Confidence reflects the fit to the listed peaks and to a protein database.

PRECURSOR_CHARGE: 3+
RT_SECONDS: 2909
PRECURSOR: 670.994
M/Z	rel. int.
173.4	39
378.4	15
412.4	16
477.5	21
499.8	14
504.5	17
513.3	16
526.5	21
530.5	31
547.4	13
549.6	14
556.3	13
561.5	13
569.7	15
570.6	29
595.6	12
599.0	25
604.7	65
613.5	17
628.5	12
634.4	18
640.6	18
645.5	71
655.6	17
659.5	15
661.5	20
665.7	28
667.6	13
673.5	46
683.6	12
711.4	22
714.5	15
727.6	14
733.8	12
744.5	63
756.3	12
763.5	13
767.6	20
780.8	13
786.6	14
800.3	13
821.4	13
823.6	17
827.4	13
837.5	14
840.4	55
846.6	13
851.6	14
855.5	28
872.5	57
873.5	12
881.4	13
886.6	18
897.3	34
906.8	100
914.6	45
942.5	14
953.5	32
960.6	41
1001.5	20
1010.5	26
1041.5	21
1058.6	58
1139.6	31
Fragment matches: y4 530.5, y5 645.5, y6 744.5, y7 872.5, y8 1001.5, y9 1058.6, y14 2+ 780.8, b7 711.4, b8 840.4, b9 953.5, b9 2+ 477.5, b10 1010.5, b11 1139.6, b12 2+ 634.4, y9-NH3 1041.5, b11-H2O 2+ 561.5, b11 2+ or b16 3+ 570.6
Best match: KHADGMAELGEQVDNLQR (99%)
Modifications: none | Chemical formula: C82H135N27O30S | Calculated mass: 2009.9589 Da | Share of listed intensity explained: 37% | Neutral mass: 2009.960 Da

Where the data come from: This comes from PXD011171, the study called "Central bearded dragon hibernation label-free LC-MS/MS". Source species: Pogona vitticeps. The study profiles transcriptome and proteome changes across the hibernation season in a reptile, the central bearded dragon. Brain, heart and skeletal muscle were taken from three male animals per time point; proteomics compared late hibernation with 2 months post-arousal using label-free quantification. Enzyme used for proteolysis: trypsin. Measured on Orbitrap Fusion Lumos. Fragment m/z values are accurate only to about 0.5.